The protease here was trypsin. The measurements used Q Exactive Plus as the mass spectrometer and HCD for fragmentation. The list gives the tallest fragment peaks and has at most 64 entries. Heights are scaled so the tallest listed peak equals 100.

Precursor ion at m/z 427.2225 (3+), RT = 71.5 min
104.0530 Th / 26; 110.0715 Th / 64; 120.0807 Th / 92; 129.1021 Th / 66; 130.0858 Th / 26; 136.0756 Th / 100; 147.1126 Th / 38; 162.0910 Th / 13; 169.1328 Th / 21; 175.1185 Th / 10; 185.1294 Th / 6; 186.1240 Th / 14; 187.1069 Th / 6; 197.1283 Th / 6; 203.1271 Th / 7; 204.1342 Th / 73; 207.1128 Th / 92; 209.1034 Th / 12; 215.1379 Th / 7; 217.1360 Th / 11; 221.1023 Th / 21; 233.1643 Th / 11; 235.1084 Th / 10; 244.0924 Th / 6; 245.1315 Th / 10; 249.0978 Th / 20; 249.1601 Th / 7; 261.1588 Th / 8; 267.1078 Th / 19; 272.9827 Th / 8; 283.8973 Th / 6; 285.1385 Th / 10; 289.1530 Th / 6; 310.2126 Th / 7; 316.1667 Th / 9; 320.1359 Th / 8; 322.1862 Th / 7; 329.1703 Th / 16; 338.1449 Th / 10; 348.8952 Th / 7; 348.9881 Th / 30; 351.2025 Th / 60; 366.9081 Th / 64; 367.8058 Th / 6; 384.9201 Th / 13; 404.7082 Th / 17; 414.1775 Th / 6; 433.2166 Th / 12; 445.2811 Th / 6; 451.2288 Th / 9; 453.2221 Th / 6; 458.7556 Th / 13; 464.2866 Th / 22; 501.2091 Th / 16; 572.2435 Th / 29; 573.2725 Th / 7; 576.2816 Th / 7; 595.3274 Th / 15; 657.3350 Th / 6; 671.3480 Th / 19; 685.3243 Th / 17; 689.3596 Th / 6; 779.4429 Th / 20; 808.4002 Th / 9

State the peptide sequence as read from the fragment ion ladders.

Precursor neutral mass is 1278.646 Da (m/z 427.2225, charge state 3+).

The y series goes from the C-terminus, and its starting value is water plus a proton (19.018):
y1 147.1126: +128.0948 = K
y2 204.1342: +57.0216 = G
y3 351.2025: +147.0683 = F
y4 464.2866: +113.0841 = L/I
y5 595.3274: +131.0408 = M
y7 779.4429: +184.1155 = a gap, perhaps A + L/I
From the last y ion to the whole peptide (MH+): 500.21 = residues not identified by this step

The b series is read from the N-terminus and starts from a proton (1.007):
b2 235.1084: +234.1011 = a gap, perhaps A + Y, or F + S, or H + P
b4 501.2091: +266.1007 = a gap, perhaps E + H
b5 572.2435: +71.0344 = A
b6 685.3243: +113.0808 = L/I

Together the steps give [234.1011][266.1007]ALMLFGK, with each open stretch written as its mass. Mass does not tell L from I, so L stands for either.

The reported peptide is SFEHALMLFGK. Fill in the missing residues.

SF accounts for the 234.1011 gap (calc. 234.100).
EH accounts for the 266.1007 gap (calc. 266.102).
Whole peptide: calculated 1278.643 Da, measured 1278.646.

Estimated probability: 0.99
Assignments: 104.0530 -> imm(M), 110.0715 -> imm(H), 120.0807 -> imm(F), 129.1021 -> y1-H2O, 130.0858 -> y1-NH3, 147.1126 -> y1, 185.1294 -> int. AL, 186.1240 -> y2-H2O, 187.1069 -> y2-NH3, 204.1342 -> y2, 207.1128 -> a2, 209.1034 -> int. HA, 217.1360 -> int. LM-CO, 233.1643 -> int. LF-CO, 235.1084 -> b2, 245.1315 -> int. LM, 249.0978 -> int. EH-H2O, 261.1588 -> int. LF, 267.1078 -> int. EH, 316.1667 -> int. ALM, 320.1359 -> int. EHA-H2O, 322.1862 -> int. HAL, 338.1449 -> int. EHA, 351.2025 -> y3, 414.1775 -> int. FEH, 451.2288 -> int. EHAL, 458.7556 -> y8++, 464.2866 -> y4, 501.2091 -> b4, 572.2435 -> b5, 595.3274 -> y5, 657.3350 -> a6, 685.3243 -> b6, 779.4429 -> y7